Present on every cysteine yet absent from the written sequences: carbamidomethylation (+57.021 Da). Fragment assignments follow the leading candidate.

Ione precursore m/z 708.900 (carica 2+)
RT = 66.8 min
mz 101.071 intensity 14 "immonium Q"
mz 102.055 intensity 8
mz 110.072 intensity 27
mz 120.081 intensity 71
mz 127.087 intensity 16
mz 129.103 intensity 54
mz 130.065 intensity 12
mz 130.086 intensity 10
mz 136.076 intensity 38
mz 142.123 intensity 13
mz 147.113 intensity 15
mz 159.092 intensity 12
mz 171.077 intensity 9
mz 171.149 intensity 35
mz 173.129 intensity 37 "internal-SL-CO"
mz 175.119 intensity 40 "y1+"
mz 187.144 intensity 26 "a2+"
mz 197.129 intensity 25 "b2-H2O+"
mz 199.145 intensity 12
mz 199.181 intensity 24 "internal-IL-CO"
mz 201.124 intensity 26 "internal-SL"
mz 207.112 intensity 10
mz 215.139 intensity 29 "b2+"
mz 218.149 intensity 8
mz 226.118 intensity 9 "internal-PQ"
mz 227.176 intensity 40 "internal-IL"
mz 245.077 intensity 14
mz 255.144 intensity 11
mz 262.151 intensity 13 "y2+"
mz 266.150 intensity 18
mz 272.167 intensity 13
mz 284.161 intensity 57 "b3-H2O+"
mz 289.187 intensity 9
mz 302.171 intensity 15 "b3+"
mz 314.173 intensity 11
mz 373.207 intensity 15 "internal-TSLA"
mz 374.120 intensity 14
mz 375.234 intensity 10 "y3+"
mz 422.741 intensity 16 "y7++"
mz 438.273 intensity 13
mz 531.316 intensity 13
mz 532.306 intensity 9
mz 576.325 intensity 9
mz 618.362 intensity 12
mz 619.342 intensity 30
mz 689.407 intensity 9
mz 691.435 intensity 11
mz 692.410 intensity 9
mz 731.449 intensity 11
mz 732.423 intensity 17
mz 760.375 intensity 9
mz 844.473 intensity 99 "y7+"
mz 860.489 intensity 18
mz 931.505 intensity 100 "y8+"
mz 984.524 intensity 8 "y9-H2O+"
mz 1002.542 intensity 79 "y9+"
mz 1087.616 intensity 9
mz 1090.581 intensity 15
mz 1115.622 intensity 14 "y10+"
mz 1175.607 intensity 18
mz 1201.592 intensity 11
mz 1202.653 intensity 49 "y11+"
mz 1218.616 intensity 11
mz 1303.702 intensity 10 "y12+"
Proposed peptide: ITSLASPQMILSR
Confidence: near certain
Mods: none; Elemental formula: C61H109N17O19S; Share of listed intensity explained: 53%; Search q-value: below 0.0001; Measured neutral mass: 1415.785 Da

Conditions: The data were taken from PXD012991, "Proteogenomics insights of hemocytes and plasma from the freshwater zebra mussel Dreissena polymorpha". The sample was obtained from Dreissena polymorpha. The peptides result from digestion with trypsin. MS used: Q Exactive.